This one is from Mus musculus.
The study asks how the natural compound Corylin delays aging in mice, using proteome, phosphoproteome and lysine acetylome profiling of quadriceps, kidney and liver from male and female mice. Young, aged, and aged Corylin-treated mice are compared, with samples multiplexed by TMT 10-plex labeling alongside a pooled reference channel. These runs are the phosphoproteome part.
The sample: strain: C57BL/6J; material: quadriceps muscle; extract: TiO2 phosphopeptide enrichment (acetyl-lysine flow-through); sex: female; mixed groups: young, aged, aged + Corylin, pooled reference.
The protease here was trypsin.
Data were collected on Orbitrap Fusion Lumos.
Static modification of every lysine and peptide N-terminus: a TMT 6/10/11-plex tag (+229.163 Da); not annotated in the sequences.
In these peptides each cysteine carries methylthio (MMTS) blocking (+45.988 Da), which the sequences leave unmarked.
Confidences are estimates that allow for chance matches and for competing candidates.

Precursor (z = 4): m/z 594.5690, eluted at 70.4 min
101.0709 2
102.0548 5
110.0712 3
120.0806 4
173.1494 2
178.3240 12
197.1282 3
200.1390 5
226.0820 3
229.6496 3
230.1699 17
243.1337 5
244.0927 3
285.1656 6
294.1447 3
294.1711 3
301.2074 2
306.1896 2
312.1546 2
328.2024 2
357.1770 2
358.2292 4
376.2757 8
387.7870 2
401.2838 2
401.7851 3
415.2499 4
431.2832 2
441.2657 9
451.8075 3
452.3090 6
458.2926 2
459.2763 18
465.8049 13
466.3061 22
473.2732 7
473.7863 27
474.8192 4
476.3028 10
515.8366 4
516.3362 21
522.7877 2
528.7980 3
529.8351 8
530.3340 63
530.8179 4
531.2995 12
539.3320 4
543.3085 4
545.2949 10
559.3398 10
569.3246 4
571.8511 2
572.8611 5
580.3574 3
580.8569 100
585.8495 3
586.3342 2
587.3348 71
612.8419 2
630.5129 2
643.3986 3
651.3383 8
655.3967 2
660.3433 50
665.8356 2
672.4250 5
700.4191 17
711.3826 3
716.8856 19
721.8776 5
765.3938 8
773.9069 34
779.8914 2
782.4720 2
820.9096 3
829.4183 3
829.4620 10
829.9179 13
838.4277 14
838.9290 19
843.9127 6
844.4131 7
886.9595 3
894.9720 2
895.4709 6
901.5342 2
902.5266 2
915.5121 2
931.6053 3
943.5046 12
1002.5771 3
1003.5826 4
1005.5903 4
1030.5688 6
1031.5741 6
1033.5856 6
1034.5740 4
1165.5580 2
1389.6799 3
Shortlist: {"AGTQIENIEEDFRD[Dehydrated]GLK": 0.85}
Modifications: dehydration on D14
Molecular formula: C98[13C]8H169N25[15N]2O34
Calculated mass: 2374.2534 Da
Precursor mass error: -2.7 ppm
Intensity explained: 49%
Bonds covered: 12 of 16
Protein: Alpha-actinin-1 (Actn1, Q7TPR4)
Location: 48-64
Residues the ladder does not order: F12-R13, D14-L16
Peak identities: immonium Q 101.07, immonium E 102.05, immonium F 120.08, EN-H2O internal 226.08, whole tag 230.17, IE internal 243.13, EN internal 244.09, b1 301.21, IEN internal 357.18, b2 358.23, y1 376.28, a3 431.28, b3-H2O 441.27, b3 459.28, y6(2+) 473.79, y7-NH3(2+) 522.79, y7(2+) 531.30, a4 559.34, b4-H2O 569.32, b4 587.33, y4 643.40, y9-H2O(2+) 651.34, y9(2+) 660.34, a5 672.43, b5 700.42, y10(2+) 716.89, y11-NH3(2+) 765.39, y11(2+) 773.91, y5-NH3 782.47, y12-H2O(2+) 829.42, b6 829.46, y12-NH3(2+) 829.92, y12(2+) 838.43, y12(2+) M+1 838.93, y13(2+) 894.97, a7 915.51, b7 943.50